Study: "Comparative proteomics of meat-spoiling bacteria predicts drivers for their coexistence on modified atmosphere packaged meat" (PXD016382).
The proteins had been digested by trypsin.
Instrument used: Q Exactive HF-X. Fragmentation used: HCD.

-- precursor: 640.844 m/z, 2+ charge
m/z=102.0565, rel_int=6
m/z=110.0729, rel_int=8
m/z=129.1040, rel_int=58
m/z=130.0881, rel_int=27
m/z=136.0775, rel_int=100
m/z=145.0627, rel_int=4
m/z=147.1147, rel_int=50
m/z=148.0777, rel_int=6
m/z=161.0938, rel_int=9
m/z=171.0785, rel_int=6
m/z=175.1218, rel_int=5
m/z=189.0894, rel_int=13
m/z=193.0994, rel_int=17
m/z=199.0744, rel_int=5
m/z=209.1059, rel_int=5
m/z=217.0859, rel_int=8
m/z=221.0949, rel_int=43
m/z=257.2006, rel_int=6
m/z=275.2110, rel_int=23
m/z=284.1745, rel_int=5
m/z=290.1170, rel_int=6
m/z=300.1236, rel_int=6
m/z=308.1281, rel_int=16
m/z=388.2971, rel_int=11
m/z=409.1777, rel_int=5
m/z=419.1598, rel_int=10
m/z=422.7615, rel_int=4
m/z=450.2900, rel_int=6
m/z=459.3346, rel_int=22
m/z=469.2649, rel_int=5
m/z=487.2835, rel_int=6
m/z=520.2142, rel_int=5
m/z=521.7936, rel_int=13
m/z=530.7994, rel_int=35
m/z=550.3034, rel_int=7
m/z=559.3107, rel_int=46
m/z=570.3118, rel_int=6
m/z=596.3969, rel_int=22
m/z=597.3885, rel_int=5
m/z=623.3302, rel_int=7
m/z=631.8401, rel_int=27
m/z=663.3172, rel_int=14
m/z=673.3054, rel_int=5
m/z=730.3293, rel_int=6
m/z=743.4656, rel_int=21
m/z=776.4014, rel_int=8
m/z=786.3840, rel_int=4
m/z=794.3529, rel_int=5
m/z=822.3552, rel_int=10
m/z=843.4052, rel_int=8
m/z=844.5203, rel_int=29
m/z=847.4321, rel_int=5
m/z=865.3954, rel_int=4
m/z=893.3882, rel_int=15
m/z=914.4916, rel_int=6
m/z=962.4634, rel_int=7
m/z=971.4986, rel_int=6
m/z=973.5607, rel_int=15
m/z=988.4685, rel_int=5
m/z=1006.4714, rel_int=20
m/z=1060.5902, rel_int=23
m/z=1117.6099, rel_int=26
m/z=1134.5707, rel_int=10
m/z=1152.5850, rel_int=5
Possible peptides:
1. YGSETFHALKK: confident, 99%
Mods: none
Chemical formula: C59H89N15O17
Calculated monoisotopic mass: 1279.6561 Da
Explained intensity: 86%
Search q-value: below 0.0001
Precursor neutral mass: 1279.673 Da
Peak identities: imm(Y) (136.0775), y1-H2O (129.1040), y1 (147.1147), y10++ (559.3107), b2 (221.0949), y9++ (530.7994), y7 (844.5203), y1-NH3 (130.0881), p-H2O++ (631.8401), y10 (1117.6099), y2 (275.2110), y9 (1060.5902), y4 (459.3346), y5 (596.3969), y6 (743.4656), b9 (1006.4714), a2 (193.0994), b3 (308.1281), y8 (973.5607), b8 (893.3882), internal SE-CO (189.0894), y9-H2O++ (521.7936), y3 (388.2971), b10 (1134.5707), b7 (822.3552), b4-H2O (419.1598), internal SE (217.0859), imm(H) (110.0729), y10-H2O++ (550.3034), y8++ (487.2835), b3-H2O (290.1170), y2-H2O (257.2006), internal HALK (450.2900), imm(E) (102.0565), internal FHAL (469.2649), internal SE-H2O (199.0744), b9-H2O (988.4685), b5-H2O (520.2142), a7 (794.3529), internal HA (209.1059), y7++ (422.7615), a8 (865.3954), internal GS (145.0627)